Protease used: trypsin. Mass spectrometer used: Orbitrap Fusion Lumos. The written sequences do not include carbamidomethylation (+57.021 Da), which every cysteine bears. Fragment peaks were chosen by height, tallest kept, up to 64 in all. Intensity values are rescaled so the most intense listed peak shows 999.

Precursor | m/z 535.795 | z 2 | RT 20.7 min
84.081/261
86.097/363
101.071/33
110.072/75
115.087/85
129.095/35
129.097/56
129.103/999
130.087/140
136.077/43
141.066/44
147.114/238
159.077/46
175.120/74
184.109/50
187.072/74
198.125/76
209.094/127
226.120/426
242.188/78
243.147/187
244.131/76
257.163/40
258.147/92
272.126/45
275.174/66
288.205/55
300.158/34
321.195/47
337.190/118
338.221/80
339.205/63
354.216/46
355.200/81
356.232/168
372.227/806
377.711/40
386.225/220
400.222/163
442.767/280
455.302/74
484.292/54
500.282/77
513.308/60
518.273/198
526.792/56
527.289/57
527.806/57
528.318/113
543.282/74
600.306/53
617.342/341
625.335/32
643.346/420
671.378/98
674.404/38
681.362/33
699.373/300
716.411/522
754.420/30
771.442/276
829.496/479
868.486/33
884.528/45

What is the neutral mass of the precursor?
1069.575 Da, i.e. (m/z − 1.00728) × 2.

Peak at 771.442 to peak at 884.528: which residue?
The observed gap, 113.086, agrees with the residue mass of leucine or isoleucine (L/I), 113.084.

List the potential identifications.
ADIKDGVPQK
Estimated probability: 99%

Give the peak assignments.
84.081 (imm. K-NH3), 86.097 (imm. L/I), 101.071 (imm. Q), 129.103 (y1-H2O), 130.087 (y1-NH3), 147.114 (y1), 159.077 (a2), 187.072 (b2), 198.125 (int PQ-CO), 226.120 (int PQ), 242.188 (int IK), 244.131 (int KD), 257.163 (y2-H2O), 258.147 (y2-NH3), 272.126 (int DGV), 275.174 (y2), 300.158 (b3), 354.216 (y3-H2O), 355.200 (y3-NH3), 372.227 (y3), 377.711 (y7-NH3++), 386.225 (y7++), 400.222 (int KDGV), 442.767 (y8++), 500.282 (y9++), 526.792 (p-H2O++), 527.289 (p-NH3++), 528.318 (y5), 543.282 (b5), 600.306 (b6), 625.335 (y6-H2O), 643.346 (y6), 671.378 (a7), 681.362 (b7-H2O), 699.373 (b7), 754.420 (y7-NH3), 771.442 (y7), 884.528 (y8)
Likely interfering peptide: NKLVVGSQAR, charge 2, m/z 536.32; its peaks: 175.120 (y1), 243.147 (b2), 356.232 (b3), 455.302 (b4), 518.273 (y5), 617.342 (y6), 716.411 (y7), 829.496 (y8)